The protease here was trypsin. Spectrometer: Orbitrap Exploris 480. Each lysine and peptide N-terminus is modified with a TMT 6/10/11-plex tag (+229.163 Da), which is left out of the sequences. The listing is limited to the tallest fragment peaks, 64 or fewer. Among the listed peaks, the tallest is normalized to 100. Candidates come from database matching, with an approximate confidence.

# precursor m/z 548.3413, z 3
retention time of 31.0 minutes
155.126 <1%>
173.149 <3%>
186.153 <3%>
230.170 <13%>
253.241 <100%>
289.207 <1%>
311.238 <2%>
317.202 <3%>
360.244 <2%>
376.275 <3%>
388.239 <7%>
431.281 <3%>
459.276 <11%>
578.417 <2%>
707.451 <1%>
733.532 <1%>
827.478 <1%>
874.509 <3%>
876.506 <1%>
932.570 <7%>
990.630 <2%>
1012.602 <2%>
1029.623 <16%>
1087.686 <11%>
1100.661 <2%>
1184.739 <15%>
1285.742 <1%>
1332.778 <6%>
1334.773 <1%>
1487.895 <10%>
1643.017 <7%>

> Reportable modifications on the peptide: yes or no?
None to report.

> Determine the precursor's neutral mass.
In daltons, 1642.002, from (m/z − 1.00728) × 3.

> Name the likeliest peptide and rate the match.
SAAPPQEKK, probability 99%

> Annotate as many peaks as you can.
[(376.275, "y1 +K"), (733.532, "y2 +K"), (990.630, "y4 +QE"), (1087.686, "y5 +P"), (1184.739, "y6 +P"), (317.202, "b1 +S"), (388.239, "b2 +A"), (459.276, "b3 +A"), (289.207, "a1"), (360.244, "a2"), (431.281, "a3"), (1643.017, "p"), (230.170, "cleaved tag")]

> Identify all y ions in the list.
y1, y2, y4, y5 and y6.